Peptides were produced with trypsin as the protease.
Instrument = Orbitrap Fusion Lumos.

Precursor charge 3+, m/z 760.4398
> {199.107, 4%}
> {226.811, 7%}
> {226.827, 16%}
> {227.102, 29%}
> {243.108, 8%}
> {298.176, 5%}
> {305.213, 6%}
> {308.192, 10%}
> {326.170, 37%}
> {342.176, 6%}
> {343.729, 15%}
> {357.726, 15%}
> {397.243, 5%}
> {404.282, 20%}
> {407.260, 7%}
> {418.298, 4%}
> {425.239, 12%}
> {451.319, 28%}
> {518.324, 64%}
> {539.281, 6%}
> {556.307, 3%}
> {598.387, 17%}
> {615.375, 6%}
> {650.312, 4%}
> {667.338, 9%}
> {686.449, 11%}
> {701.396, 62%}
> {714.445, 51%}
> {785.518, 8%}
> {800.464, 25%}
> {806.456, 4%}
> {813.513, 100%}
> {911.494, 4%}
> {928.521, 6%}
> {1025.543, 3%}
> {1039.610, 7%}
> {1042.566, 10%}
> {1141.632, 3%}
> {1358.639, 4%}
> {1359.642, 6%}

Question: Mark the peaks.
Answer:
199.11	internal PE-CO
227.10	internal PE
243.11	internal NQ
305.21	cleaved tag
326.17	internal VPE
342.18	internal VNQ
404.28	b1+
425.24	internal VVPE
451.32	y1+
518.32	b2+
539.28	internal PEVVN
598.39	y2+
615.38	b3+
667.34	internal PEVVNQ
686.45	a4+
701.40	y3+
714.45	b4+
785.52	a5+
800.46	y4+
813.51	b5+
911.49	y5-NH3+
928.52	y5+
1025.54	y6-NH3+
1039.61	b7+
1042.57	y6+
1141.63	y7+

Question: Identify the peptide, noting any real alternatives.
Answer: [TMTpro]-VNPVVPEVVNQVCFK[TMTpro]
Est. probability: 99%

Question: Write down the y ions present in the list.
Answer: y1, y2, y3, y4, y5, y6 and y7.

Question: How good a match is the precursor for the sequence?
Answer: From the calculated m/z, 760.4408, an error of -1.3 ppm follows.

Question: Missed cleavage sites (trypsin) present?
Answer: Missed cleavages: none.

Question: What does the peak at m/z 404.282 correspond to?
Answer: The signal at m/z 404.282 corresponds to b1+, namely the first residue (V), charge 1+.